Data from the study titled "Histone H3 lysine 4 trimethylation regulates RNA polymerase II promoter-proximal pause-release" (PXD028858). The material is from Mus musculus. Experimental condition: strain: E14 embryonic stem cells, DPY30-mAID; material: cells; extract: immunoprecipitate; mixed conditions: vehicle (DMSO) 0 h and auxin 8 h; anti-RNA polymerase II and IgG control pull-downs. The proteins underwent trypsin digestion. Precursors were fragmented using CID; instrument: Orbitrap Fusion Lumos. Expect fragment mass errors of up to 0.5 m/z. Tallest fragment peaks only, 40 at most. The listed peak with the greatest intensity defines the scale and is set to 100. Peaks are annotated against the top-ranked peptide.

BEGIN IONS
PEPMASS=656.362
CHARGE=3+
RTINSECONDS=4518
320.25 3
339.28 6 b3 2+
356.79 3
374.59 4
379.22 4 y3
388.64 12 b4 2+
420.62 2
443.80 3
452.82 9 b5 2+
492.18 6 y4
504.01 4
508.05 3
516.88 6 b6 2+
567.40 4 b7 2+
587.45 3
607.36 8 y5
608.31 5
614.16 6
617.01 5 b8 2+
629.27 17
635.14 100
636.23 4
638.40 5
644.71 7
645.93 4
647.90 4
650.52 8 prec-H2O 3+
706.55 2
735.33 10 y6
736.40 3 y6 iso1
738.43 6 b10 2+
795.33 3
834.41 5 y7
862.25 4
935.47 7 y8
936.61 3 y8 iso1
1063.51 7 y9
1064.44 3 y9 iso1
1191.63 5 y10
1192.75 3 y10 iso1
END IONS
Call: M[Oxidation]PK[TMTpro]VQQTVQDLFGR [98%]
Molecular formula: C80[13C]7H144N22[15N]2O25S
Monoisotopic mass: 1966.0631 Da
Explained intensity: 39%
Organism: Mus musculus
Neutral mass: 1966.064 Da
Residues the ladder does not order: M1-K3, F12-R14